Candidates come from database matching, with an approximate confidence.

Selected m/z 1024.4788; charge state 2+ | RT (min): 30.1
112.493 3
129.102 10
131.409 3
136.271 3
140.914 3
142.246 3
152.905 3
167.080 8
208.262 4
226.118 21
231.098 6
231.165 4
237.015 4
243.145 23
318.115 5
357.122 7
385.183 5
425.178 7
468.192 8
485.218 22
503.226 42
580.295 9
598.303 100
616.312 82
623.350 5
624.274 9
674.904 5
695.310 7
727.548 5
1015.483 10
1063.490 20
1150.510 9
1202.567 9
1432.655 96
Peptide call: EMNKLPANSPEAAAAQGHPD, probability 90%
Molecular formula: C85H134N26O31S | Precursor mass error: +0.1 ppm | Protein match: Sodium- and chloride-dependent glycine transporter 2 (SLC6A5, Q9Y345) | Species: Homo sapiens | Neutral mass: 2046.943 Da
Labelled peaks: 231.098: y(2), 243.145: int(NK), 357.122: b(3)-18, 425.178: y(4), 485.218: b(4)-18, 503.226: b(4), 598.303: b(5)-18, 616.312: b(5), 624.274: y(6), 695.310: y(7), 1015.483: precursor-18(2+), 1063.490: y(11), 1150.510: y(12), 1432.655: y(15)

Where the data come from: Organism(s): Homo sapiens. The spectra were recorded with HCD fragmentation.